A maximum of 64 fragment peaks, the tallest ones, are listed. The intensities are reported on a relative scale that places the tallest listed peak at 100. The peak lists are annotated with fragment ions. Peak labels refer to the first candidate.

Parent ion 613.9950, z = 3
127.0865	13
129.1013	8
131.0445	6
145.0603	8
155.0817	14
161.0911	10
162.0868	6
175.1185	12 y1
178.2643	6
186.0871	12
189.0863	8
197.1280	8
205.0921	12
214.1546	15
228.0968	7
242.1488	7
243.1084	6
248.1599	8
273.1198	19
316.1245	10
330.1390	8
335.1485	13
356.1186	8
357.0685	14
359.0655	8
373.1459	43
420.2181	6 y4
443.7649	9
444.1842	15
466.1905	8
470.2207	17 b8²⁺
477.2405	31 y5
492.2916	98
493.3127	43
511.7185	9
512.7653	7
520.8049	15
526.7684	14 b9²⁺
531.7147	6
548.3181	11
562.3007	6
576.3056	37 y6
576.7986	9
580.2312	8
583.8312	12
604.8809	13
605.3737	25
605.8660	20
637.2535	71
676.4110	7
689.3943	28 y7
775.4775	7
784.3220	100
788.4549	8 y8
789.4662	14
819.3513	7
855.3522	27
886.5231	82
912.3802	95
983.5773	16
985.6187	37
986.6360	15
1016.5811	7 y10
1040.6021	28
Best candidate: MDKAQIHDLVLVGGSTR - 90%
Calculated mass: 1838.9673 Da; Precursor error: -2.2 ppm; Neutral mass: 1838.963 Da

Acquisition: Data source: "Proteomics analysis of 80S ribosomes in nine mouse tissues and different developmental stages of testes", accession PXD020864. Species: Mus musculus. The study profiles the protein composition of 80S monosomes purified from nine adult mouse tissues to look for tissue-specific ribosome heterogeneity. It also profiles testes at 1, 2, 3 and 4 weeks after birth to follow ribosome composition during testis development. 80S monosomes isolated; proteins extracted in urea buffer, trypsin digested, desalted on tC18 Sep-Pak; nanoLC (Easy-nLC 1200, PepMap C18 trap and 25 cm analytical column) coupled to Orbitrap Fusion Lumos. The sample: material: liver; time: adult; extract: 80S ribosome (monosome) proteins. Proteins were subjected to digestion with trypsin. Fragmentation by HCD; spectra measured on Orbitrap Fusion Lumos.